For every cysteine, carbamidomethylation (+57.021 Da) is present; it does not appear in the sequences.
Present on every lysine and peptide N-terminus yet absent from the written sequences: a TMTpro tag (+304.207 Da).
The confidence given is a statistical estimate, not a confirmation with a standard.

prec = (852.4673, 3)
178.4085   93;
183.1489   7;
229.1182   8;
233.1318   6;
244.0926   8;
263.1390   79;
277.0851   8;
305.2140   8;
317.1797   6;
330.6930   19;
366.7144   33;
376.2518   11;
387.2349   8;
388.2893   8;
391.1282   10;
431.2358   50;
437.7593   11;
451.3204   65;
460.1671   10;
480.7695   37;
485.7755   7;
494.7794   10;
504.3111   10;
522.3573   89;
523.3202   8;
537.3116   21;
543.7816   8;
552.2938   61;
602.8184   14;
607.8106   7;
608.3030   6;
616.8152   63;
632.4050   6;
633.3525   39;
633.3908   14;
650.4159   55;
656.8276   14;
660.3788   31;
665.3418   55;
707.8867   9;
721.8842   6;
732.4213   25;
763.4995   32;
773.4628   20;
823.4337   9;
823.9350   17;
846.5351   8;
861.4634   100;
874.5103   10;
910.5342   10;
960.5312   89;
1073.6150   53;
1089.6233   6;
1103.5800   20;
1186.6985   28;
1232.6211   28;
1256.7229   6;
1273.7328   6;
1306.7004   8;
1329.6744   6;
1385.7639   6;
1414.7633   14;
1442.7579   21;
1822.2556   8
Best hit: AQEVEVLLSENEM[+15.9949]LQAK
Confidence in the match: confident, 99%
Elemental formula: C98[13C]14H189N23[15N]4O37S | Calculated monoisotopic mass: 2554.3810 Da | Matched intensity: 45% | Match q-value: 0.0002 | Stretches of unproven order: E10-E12
Explained peaks:
178.4085   93 [?];
183.1489   7 [?];
229.1182   8 [internal EV];
233.1318   6 [?];
244.0926   8 [internal EN];
263.1390   79 [?];
277.0851   8 [internal EM[+15.9949]];
305.2140   8 [intact tag];
317.1797   6 [?];
330.6930   19 [?];
366.7144   33 [?];
376.2518   11 [b1+];
387.2349   8 [?];
388.2893   8 [?];
391.1282   10 [internal NEM[+15.9949]];
431.2358   50 [?];
437.7593   11 [?];
451.3204   65 [y1+];
460.1671   10 [internal SENE];
480.7695   37 [?];
485.7755   7 [?];
494.7794   10 [?];
504.3111   10 [b2+];
522.3573   89 [y2+];
523.3202   8 [?];
537.3116   21 [?];
543.7816   8 [?];
552.2938   61 [?];
602.8184   14 [?];
607.8106   7 [?];
608.3030   6 [?];
616.8152   63 [?];
632.4050   6 [y3-H2O+];
633.3525   39 [b3+];
633.3908   14 [y3-NH3+];
650.4159   55 [y3+];
656.8276   14 [?];
660.3788   31 [?];
665.3418   55 [?];
707.8867   9 [?];
721.8842   6 [?];
732.4213   25 [b4+];
763.4995   32 [y4+];
773.4628   20 [?];
823.4337   9 [?];
823.9350   17 [?];
846.5351   8 [y5-CH4SO+];
861.4634   100 [b5+];
874.5103   10 [?];
910.5342   10 [y5+];
960.5312   89 [b6+];
1073.6150   53 [b7+];
1089.6233   6 [y7-CH4SO+];
1103.5800   20 [?];
1186.6985   28 [b8+];
1232.6211   28 [?];
1256.7229   6 [?];
1273.7328   6 [b9+];
1306.7004   8 [?];
1329.6744   6 [?];
1385.7639   6 [?];
1414.7633   14 [?];
1442.7579   21 [?];
1822.2556   8 [?]

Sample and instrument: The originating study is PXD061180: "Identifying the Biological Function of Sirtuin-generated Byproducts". The sample was taken from Homo sapiens. Conditions of this sample: strain: HCT116; material: cell lysate; extract: soluble fraction after 48-58 °C heat gradient; multiplexed treatments: water control, O-acetyl-ADP-ribose, ADP-ribose, nicotinamide, NAD, AMP (1 mM each). Protease used: trypsin. Acquired on Orbitrap Fusion Lumos with HCD.